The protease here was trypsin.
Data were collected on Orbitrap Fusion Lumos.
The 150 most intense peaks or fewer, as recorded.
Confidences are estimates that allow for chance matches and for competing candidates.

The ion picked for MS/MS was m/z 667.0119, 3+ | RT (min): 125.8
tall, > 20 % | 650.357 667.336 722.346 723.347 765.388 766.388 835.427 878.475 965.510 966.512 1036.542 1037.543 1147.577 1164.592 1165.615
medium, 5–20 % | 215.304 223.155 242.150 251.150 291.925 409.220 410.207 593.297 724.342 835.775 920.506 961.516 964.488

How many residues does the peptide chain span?
17 residues in total.

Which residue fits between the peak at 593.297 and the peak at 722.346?
The two peaks differ by 129.049; this matches glutamate (E), residue mass 129.043.

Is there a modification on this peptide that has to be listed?
No, none to report.

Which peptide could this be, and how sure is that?
#1 HIVENEIQASIDQIFSR, probability 99%

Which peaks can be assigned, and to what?
* 223.155 = a2
* 242.150 = int IQ
* 251.150 = b2
* 409.220 = y3
* 593.297 = b5
* 650.357 = y5
* 722.346 = b6
* 723.347 = b6 isotope
* 765.388 = y6
* 766.388 = y6 isotope
* 835.427 = b7
* 878.475 = y7
* 965.510 = y8
* 966.512 = y8 isotope
* 1036.542 = y9
* 1037.543 = y9 isotope
* 1147.577 = y10-NH3
* 1164.592 = y10